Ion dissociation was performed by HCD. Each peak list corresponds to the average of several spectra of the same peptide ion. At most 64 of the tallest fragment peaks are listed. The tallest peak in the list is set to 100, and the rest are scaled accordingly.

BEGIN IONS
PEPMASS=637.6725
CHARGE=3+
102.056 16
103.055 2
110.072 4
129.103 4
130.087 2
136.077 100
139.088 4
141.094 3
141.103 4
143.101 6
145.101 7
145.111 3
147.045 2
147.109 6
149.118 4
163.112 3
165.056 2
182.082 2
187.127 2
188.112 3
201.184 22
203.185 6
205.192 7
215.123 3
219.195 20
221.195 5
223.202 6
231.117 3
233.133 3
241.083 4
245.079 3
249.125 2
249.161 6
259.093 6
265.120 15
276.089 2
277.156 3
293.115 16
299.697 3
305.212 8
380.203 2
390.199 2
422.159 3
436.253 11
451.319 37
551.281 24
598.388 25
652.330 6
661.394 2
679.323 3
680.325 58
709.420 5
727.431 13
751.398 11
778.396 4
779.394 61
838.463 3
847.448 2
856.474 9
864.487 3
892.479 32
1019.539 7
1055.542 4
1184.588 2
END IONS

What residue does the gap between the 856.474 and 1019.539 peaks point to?
Observed 163.065, residue mass 163.063, matched to tyrosine (Y).

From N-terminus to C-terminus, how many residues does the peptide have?
The peptide has 10 residues.

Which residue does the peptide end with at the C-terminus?
Lysine, K.

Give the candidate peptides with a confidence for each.
(itraq8)-MDEVIYEEFK(itraq8) (very high)

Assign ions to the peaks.
- y1, 451.319
- y2, 598.388
- y2 2+, 299.697
- y3, 727.431
- y4, 856.474
- y5, 1019.539
- b1, 436.253
- b2, 551.281
- b3, 680.325
- b4, 779.394
- b5, 892.479
- b6, 1055.542
- b7, 1184.588
- y3-H2O, 709.420
- y4-H2O, 838.463
- a3, 652.330
- a4, 751.398
- a5, 864.487
- EE-H2O internal, 241.083
- DE internal, 245.079
- IY-CO internal, 249.161
- EE internal, 259.093
- YE-CO internal, 265.120
- IY internal, 277.156
- YE internal, 293.115
- YEE internal, 422.159
- imm. E, 102.056
- imm. Y, 136.077
- cleaved tag, 305.212

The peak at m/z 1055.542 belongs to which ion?
m/z 1055.542 is identified as b6, representing the first 6 residues (MDEVIY), charge 1+.

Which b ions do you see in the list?
b1, b2, b3, b4, b5, b6 and b7.

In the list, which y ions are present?
y1, y2, y3, y4 and y5.

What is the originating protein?
Transcription termination factor Rho (rho, P0AG30), residues 327 to 336.